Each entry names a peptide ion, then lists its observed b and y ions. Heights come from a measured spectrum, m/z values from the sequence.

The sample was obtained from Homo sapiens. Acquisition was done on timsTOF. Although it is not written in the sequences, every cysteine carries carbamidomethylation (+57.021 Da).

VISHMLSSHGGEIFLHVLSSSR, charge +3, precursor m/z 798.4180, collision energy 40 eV
393.217|100 y7++ / 436.215|83 y4 / 437.251|88 b4 /
449.759|75 y8++ / 496.753|43 b9++ / 523.293|52 y9++ /
549.299|31 y5 / 568.291|39 b5 / 579.835|58 y10++ /
618.296|41 b12++ / 648.367|53 y6 / 674.838|44 b13++ /
681.375|6 b6 / 701.378|63 y13++ / 748.372|38 b14++ /
768.407|39 b7 / 785.426|33 y7 / 804.914|53 b15++ /
813.423|67 y15++ / 855.439|28 b8 / 856.939|60 y16++ /
873.443|38 b16++ / 898.510|29 y8 / 913.481|53 y17++ /
922.977|48 b17++ / 979.002|36 y18++ / 979.519|51 b18++ /
1023.035|39 b19++ / 1045.579|28 y9 / 1049.520|39 b10 /
1091.047|48 y20++ / 1106.541|13 b11 / 1158.663|18 y10

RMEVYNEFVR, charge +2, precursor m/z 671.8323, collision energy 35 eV
421.256|68 y3 / 516.260|47 b4 / 664.341|44 y5 /
679.323|48 b5 / 793.366|63 b6 / 827.405|40 y6 /
922.409|100 b7 / 926.473|26 y7 / 1055.516|12 y8 /
1069.477|59 b8 / 1186.556|25 y9

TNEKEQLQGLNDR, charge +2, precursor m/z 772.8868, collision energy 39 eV
290.146|32 y2 / 345.140|42 b3 / 404.189|74 y3 /
517.273|40 y4 / 574.294|80 y5 / 602.278|42 b5 /
702.353|35 y6 / 730.337|41 b6 / 815.437|45 y7 /
843.421|33 b7 / 943.496|8 y8 / 971.479|34 b8 /
1072.538|56 y9 / 1370.655|100 b12

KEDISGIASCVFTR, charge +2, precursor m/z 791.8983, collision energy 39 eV
373.172|94 b3 / 486.256|65 b4 / 522.303|56 y4 /
573.288|49 b5 / 630.309|48 b6 / 682.334|39 y5 /
743.393|57 b7 / 769.366|83 y6 / 814.430|38 b8 /
840.403|67 y7 / 953.487|59 y8 / 1010.509|36 y9 /
1097.541|100 y10 / 1210.625|50 y11

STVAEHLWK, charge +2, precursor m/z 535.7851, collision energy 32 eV
333.192|65 y2 / 446.276|54 y3 / 583.335|56 y4 /
625.294|53 b6 / 712.378|36 y5 / 738.378|100 b7 /
783.415|63 y6 / 882.483|60 y7 / 983.531|48 y8

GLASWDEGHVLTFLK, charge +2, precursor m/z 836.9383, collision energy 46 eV
260.197|64 y2 / 407.265|37 y3 / 508.313|48 y4 /
621.397|100 y5 / 630.288|32 b6 / 720.465|8 y6 /
816.352|28 b8 / 857.524|89 y7 / 914.546|43 y8 /
953.411|65 b9 / 1043.588|33 y9 / 1052.480|16 b10 /
1158.615|40 y10 / 1165.564|37 b11 / 1413.680|25 b13 /
1431.727|49 y12 / 1502.764|16 y13

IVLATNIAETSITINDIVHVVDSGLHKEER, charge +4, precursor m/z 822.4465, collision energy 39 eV
213.160|27 b2 / 304.162|23 y2 / 326.244|100 b3 /
478.251|38 y8++ / 703.363|32 y12++ / 725.456|14 b7 /
796.493|13 b8 / 809.439|22 y14++ / 811.442|12 y6 /
866.952|31 y15++ / 868.464|19 y7 / 923.974|13 y16++ /
925.535|22 b9 / 955.496|35 y8 / 980.516|28 y17++ /
1031.040|35 y18++ / 1059.594|35 b20++ / 1087.582|41 y19++ /
1169.591|24 y10 / 1246.143|24 y22++ / 1338.204|37 y24++

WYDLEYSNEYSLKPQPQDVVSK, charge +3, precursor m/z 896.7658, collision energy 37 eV
333.213|79 y3 / 350.150|73 b2 / 432.282|54 y4 /
465.177|81 b3 / 499.269|67 y9++ / 563.317|84 y10++ /
578.261|79 b4 / 707.304|32 b5 / 744.906|38 y13++ /
772.420|32 y7 / 866.449|35 y15++ / 870.367|52 b6 /
900.479|52 y8 / 909.965|65 y16++ / 991.497|77 y17++ /
997.531|27 y9 / 1007.465|54 b16++ / 1056.018|19 y18++ /
1112.560|56 y19++ / 1170.074|100 y20++ / 1228.076|51 b20++ /
1238.710|25 y11 / 1251.605|60 y21++

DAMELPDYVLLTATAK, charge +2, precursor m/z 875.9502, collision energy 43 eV
318.112|75 b3 / 319.198|22 y3 / 447.154|41 b4 /
491.282|17 y5 / 560.238|21 b5 / 604.366|18 y6 /
657.291|16 b6 / 717.451|100 y7 / 772.318|24 b7 /
816.519|33 y8 / 979.582|20 y9 / 1034.450|36 b9 /
1094.609|24 y10 / 1191.662|48 y11

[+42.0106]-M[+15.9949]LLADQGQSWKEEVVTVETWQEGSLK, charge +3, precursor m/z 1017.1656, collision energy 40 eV
404.250|25 y4 / 487.258|62 b4 / 533.293|37 y5 /
588.798|19 y10++ / 661.352|52 y6 / 787.365|51 b7 /
787.861|53 b13++ / 847.431|100 y7 / 886.930|57 b15++ /
937.454|54 b16++ / 948.479|51 y8 / 1077.521|48 y9 /
1176.589|51 y10 / 1277.637|38 y11 / 1376.706|28 y12